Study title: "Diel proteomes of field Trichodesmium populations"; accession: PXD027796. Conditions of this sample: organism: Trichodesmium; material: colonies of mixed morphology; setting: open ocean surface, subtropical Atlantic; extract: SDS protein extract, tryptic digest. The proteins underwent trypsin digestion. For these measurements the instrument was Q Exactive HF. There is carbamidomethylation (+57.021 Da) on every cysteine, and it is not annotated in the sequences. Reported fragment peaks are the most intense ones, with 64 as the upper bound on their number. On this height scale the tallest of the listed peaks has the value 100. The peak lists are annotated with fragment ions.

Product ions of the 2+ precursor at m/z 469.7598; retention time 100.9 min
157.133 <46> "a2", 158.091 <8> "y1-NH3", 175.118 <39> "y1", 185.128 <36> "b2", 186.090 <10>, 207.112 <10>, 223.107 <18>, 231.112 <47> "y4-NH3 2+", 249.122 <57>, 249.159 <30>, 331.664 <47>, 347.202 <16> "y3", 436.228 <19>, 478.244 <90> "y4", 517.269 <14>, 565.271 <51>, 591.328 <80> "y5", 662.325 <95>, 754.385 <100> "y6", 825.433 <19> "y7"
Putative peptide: LAYLMATR, probability 0.99
Mods: none
Formula: C42H71N11O11S
Calculated mass: 937.5055 Da
Explained intensity: 58%
Bonds covered: 6 of 7
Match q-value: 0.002
Precursor neutral mass: 937.505 Da
Order not shown by the fragments: A6-T7